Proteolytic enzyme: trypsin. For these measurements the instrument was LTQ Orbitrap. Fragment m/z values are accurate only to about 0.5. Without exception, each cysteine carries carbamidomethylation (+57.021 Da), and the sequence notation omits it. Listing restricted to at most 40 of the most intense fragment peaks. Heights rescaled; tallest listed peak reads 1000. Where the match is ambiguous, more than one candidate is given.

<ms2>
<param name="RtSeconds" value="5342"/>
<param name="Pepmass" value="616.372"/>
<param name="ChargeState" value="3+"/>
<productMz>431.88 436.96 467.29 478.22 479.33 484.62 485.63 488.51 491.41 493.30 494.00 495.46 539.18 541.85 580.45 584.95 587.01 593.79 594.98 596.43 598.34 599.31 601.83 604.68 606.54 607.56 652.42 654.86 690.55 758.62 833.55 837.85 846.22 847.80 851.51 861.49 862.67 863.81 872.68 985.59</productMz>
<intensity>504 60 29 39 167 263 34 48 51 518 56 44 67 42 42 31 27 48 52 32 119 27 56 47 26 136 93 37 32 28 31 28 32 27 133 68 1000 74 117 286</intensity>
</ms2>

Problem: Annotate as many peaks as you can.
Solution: 652.42 (y6), 862.67 (y8 +PL), 431.88 (y8^2+), 488.51 (y9^2+ +I), 491.41 (b5), 758.62 (b8 +GPL), 872.68 (b9 +N), 436.96 (b9^2+), 985.59 (b10 +I), 493.30 (b10^2+), 541.85 (b11^2+ +P), 598.34 (b12^2+ +L), 690.55 (b14^2+ +LA), 479.33 (y9-H2O^2+), 484.62 (b10-H2O^2+), 863.81 (y8 iso1)

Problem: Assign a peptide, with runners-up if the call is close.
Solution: K[Label:13C(6)]EGGLGPLNIPLLADVTK[Label:13C(6)], probability 0.99

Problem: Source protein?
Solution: Peroxiredoxin-2 (Prdx2, Q61171), residues 92 to 109.

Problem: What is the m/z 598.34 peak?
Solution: m/z 598.34 is labelled b12^2+, which refers to the first 12 residues (KEGGLGPLNIPL), charge 2+.